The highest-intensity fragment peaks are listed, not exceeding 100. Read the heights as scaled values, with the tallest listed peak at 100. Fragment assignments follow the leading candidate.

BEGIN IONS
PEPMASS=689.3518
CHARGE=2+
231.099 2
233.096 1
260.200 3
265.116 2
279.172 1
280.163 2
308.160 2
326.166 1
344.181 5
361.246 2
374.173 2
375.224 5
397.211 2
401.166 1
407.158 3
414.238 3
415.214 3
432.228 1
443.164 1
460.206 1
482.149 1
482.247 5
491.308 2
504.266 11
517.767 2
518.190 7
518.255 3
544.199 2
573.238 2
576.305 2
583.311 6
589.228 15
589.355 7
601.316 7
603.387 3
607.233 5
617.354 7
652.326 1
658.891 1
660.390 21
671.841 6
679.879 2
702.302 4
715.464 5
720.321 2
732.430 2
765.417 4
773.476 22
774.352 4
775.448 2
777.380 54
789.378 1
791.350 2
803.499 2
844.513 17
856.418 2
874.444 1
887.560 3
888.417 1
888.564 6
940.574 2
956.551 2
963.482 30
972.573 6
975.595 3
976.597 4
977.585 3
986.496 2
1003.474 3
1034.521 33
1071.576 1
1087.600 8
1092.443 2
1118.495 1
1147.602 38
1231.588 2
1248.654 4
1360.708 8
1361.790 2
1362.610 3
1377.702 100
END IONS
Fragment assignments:
y2 +LK: 260.200
y3 +D: 375.224
y4 +E: 504.266
y5 +I: 617.354
y6 +C[Carbamidomethyl]: 777.380
y7 +K[Carboxymethyl]: 963.482
y7^2+: 482.247
y8 +A: 1034.521
y8^2+: 517.767
y9 +I: 1147.602
y10 +T: 1248.654
b2 +ET: 231.099
b3 +I: 344.181
b4 +A: 415.214
b5 +K[Carboxymethyl]: 601.316
b7 +C[Carbamidomethyl]I: 874.444
b8 +E: 1003.474
b9 +D: 1118.495
b10 +L: 1231.588
b3-18: 326.166
b4-18: 397.211
b5-18: 583.311
b7-18: 856.418
prec: 1377.702
int. C[Carbamidomethyl]IED: 518.190
Rank 1: ETIAK[Carboxymethyl]C[Carbamidomethyl]IEDLK
Certainty: 0.75

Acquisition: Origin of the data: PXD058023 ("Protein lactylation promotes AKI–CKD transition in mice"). Derived from Mus musculus. Recorded for this sample: material: kidney. Digested with trypsin. MS instrument: timsTOF Pro. Charge deconvolution was applied to those fragments whose charge was readable.